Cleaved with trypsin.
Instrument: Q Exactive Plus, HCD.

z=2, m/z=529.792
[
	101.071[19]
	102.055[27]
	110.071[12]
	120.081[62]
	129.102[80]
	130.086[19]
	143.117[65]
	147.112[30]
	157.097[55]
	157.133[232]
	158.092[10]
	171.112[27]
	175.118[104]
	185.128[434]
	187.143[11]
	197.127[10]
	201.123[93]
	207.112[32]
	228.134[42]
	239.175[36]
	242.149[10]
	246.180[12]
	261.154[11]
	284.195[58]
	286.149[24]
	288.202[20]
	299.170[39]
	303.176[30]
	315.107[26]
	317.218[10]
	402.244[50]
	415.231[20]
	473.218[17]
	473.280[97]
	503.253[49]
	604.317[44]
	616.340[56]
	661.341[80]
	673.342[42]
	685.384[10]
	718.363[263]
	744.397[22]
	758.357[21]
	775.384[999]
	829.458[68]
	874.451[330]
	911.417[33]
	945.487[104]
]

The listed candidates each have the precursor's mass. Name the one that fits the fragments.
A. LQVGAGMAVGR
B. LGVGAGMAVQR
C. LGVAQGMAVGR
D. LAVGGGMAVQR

LAVGGGMAVQR, candidate D. Ion matches (b and y): 6 for A, 8 for B, 5 for C and 12 for D.

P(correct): 99%
Fragment ions: imm Q 101.071; int. VG-28 129.102; int. AV-28 143.117; int. VG 157.097; a2 157.133; y1-17 158.092; int. AV 171.112; y1 175.118; b2 185.128; int. VQ 228.134; b3 284.195; y2-17 286.149; int. AVQ 299.170; y2 303.176; y3 402.244; y4 473.280; y5 604.317; y6 661.341; y7 718.363; y8-17 758.357; y8 775.384; y9 874.451; y10 945.487